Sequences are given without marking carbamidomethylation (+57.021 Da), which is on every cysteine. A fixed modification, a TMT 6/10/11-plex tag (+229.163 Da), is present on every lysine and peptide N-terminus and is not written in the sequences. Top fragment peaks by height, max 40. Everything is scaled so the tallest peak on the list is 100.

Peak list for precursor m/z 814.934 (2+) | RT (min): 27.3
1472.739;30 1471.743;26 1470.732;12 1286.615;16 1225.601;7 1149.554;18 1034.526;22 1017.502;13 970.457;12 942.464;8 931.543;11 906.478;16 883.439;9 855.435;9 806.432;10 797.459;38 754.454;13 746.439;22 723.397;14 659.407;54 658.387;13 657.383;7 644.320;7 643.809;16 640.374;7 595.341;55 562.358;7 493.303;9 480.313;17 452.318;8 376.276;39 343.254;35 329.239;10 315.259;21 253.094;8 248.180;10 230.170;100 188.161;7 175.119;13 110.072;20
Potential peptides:
1) LHDQCSPWK [99%]
Mods: only the fixed ones | Elemental formula: C67[13C]8H115N17[15N]2O19S | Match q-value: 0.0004 | Protein match: Folate receptor beta (FOLR2, P14207) | Position in protein: 47-55 | Species: Homo sapiens | Order not shown by the fragments: none
Fragment annotation: 110.072 (H immonium) | 230.170 (tag ion) | 253.094 (int. HD) | 315.259 (a1) | 343.254 (b1) | 376.276 (y1) | 452.318 (a2) | 480.313 (b2) | 562.358 (y2) | 595.341 (b3) | 643.809 (y8 2+) | 659.407 (y3) | 723.397 (b4) | 746.439 (y4) | 906.478 (y5) | 942.464 (a6) | 970.457 (b6) | 1017.502 (y6-NH3) | 1034.526 (y6) | 1149.554 (y7) | 1286.615 (y8)

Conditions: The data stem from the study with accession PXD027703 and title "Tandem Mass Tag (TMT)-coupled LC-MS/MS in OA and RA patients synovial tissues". Derived from Homo sapiens. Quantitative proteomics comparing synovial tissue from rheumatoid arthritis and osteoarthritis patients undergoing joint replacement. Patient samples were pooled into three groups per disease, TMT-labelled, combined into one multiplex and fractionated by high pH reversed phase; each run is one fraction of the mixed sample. Sample details: run type: fraction series; material: synovial tissue; mixed groups: rheumatoid arthritis pools and osteoarthritis pools; extract: high pH reversed-phase peptide fraction. The protein sample was treated with trypsin for digestion. The mass spectrometer used was Q Exactive, with HCD as the fragmentation method.